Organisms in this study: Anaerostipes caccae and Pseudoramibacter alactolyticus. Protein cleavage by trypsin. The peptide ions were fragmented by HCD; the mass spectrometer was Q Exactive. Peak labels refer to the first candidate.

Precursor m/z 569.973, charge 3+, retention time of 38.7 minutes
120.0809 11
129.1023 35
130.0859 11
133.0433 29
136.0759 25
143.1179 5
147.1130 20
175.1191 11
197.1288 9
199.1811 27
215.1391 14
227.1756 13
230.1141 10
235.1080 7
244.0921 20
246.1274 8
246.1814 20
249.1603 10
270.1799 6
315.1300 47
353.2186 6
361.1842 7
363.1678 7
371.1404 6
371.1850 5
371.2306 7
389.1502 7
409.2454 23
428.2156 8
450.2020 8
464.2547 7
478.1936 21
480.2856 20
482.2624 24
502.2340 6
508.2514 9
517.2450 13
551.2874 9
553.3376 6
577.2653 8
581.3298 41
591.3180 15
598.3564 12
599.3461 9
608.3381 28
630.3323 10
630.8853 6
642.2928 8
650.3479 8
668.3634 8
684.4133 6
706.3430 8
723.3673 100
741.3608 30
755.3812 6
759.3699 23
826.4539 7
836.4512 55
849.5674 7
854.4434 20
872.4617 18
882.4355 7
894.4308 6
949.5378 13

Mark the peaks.
147.1130 is y1 +K | 246.1814 is y2 +V | 409.2454 is y3 +Y | 480.2856 is y4 +A | 608.3381 is y5 +Q | 723.3673 is y6 +D | 836.4512 is y7 +L | 949.5378 is y8 +L | 371.2306 is b3 +ELK | 599.3461 is b5 +EV | 759.3699 is b6 +C(+57.02) | 872.4617 is b7 +L | 129.1023 is y1-H2O | 130.0859 is y1-NH3 | 591.3180 is y5-NH3 | 706.3430 is y6-NH3 | 353.2186 is b3-H2O | 482.2624 is b4-H2O | 581.3298 is b5-H2O | 741.3608 is b6-H2O | 371.1850 is b6-H2O 2+ | 854.4434 is b7-H2O | 428.2156 is b7-NH3 2+ | 215.1391 is a2 | 199.1811 is int LL-CO | 227.1756 is int LL | 235.1080 is int AY | 244.0921 is int DQ | 315.1300 is int DQA | 363.1678 is int QAY | 371.1404 is int EVC(+57.02)-H2O | 389.1502 is int EVC(+57.02) | 478.1936 is int DQAY | 502.2340 is int EVC(+57.02)L | 517.2450 is int KEVC(+57.02) | 133.0433 is imm(C(cam)) | 136.0759 is imm(Y)

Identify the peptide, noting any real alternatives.
ELKEVC(+57.02)LLDQAYVK
Confidence: almost certain, 99%

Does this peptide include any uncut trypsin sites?
missed=1; after K3.

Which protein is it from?
Elongation factor Ts (tsf, B0MDL8, Anaerostipes caccae), residues 243 to 256.

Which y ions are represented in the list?
y1, y2, y3, y4, y5, y6, y7 and y8.

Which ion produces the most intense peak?
The peak at m/z 723.3673 is y6: the last 6 residues (DQAYVK), charge 1+.